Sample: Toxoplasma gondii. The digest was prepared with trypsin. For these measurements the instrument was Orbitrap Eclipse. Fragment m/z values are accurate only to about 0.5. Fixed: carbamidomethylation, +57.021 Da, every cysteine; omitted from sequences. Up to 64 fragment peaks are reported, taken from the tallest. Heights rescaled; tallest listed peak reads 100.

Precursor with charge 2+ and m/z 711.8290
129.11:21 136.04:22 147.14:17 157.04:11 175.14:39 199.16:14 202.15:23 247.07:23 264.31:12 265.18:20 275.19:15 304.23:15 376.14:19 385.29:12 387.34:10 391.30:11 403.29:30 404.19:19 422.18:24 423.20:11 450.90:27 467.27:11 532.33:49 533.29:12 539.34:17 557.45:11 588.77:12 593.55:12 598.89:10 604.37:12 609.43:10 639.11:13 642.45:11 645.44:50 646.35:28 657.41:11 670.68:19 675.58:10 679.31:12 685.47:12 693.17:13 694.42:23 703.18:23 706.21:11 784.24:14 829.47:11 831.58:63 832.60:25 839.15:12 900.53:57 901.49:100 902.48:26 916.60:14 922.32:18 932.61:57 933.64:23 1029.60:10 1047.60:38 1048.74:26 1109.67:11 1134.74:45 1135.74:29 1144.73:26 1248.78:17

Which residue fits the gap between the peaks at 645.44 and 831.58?
The residue mass of tryptophan (W) is 186.08, which matches the gap of 186.14.

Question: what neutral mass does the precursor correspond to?
1421.643 Da, calculated as (m/z − 1.00728) × 2.

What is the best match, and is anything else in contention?
SSNSDTWLEVER
Conf.: 0.99

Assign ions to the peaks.
a2 at 147.14, b2-H2O at 157.04, y1 or b2 at 175.14, y2 at 304.23, b4 at 376.14, y3-H2O at 385.29, y3 at 403.29, y4 at 532.33, y4 iso1 at 533.29, y5 at 645.44, y5 iso1 at 646.35, prec-H2O 2+ at 703.18, y6 at 831.58, y6 iso1 at 832.60, y7 at 932.61, y7 iso1 at 933.64, y8-H2O at 1029.60, y8 at 1047.60, y8 iso1 at 1048.74, y9 at 1134.74, y9 iso1 at 1135.74

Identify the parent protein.
Transmembrane protein (TGME49_224340, S8GET1), residues 146 to 157.

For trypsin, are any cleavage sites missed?
Zero.

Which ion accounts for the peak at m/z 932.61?
Ion y7 is the peak at m/z 932.61: the last 7 residues (TWLEVER), charge 1+.